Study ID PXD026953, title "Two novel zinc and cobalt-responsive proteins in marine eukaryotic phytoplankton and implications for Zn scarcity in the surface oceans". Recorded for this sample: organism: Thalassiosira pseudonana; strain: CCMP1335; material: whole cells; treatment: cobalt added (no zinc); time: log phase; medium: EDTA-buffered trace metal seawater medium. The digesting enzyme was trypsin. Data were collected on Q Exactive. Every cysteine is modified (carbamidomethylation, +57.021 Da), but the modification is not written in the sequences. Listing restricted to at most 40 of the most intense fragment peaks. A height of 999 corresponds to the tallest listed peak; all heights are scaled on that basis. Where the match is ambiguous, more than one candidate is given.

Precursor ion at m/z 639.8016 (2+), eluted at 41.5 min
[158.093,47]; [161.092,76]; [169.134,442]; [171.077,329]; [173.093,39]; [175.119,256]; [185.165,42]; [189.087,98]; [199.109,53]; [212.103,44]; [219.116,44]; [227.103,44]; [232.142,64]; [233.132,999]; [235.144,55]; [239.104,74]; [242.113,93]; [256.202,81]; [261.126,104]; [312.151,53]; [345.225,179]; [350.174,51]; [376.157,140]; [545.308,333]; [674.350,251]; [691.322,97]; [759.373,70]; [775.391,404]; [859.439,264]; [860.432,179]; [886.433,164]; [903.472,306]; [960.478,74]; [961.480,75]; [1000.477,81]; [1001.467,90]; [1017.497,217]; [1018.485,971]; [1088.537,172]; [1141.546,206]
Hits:
#1 M[Oxidation]IDQTEAELGR (prob. 0.99)
Error: -2.8 ppm | Bond coverage: 8 of 10 | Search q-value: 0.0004 | Source protein: ApaG domain-containing protein (THAPSDRAFT_22763, B8C306) | Observed mass: 1277.589 Da | Order taken from the database: M1-I2, A7-E8
Peak assignments: 233.132 a2 | 1018.485 y9 | 775.391 y7 | 545.308 y5 | 903.472 y8 | 175.119 y1 | 674.350 y6 | 345.225 y3 | 886.433 y8-NH3 | 376.157 b3 | 261.126 b2 | 1001.467 y9-NH3 | 1000.477 y9-H2O | 232.142 y2 | 158.093 y1-NH3